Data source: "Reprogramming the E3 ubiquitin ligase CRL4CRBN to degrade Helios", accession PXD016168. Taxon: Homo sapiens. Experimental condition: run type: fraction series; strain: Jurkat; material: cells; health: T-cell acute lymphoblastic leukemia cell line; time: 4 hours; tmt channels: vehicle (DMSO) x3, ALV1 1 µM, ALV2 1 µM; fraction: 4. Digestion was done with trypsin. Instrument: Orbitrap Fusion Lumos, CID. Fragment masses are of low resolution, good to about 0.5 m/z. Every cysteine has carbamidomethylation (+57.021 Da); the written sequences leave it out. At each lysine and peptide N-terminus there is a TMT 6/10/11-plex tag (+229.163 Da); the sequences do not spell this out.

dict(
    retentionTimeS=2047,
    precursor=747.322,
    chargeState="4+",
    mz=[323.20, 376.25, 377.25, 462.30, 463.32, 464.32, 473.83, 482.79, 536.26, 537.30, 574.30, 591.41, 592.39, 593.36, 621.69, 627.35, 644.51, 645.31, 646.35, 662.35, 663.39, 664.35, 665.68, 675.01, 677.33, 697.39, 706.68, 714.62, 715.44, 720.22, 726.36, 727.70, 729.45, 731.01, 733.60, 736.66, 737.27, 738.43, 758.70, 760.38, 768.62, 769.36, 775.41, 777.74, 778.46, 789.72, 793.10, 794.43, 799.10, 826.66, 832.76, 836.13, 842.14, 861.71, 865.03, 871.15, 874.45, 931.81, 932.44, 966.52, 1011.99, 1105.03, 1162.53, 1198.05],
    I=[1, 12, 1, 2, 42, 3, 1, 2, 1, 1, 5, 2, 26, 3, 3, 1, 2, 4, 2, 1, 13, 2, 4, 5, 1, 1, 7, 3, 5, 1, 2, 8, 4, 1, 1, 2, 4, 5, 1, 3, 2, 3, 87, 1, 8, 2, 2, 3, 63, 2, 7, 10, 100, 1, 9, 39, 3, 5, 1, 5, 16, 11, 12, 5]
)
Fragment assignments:
376.25,y1
463.32,y2
592.39,y3
663.39,y4
778.46,y5
794.43,b11++
874.45,b12++
931.81,b13++
1011.99,b14++
1105.03,b15++
1162.53,b16++
775.41,b16+++
1198.05,b17++
799.10,b17+++
842.14,b18+++
871.15,b19+++
574.30,y3-H2O
645.31,y4-H2O
760.38,y5-H2O
738.43,b4-NH3
836.13,b18-H2O+++
377.25,y1 isotope
464.32,y2 isotope
593.36,y3 isotope
646.35,y4-H2O isotope
664.35,y4 isotope
Candidates, best first:
1. QHMENEM(+15.99)AHYACDCWDAESK, probability 75%
2. QHM(+15.99)ENEMAHYACDCWDAESK, probability 20%
Same sequence; the site is what is uncertain.
Taxon: Homo sapiens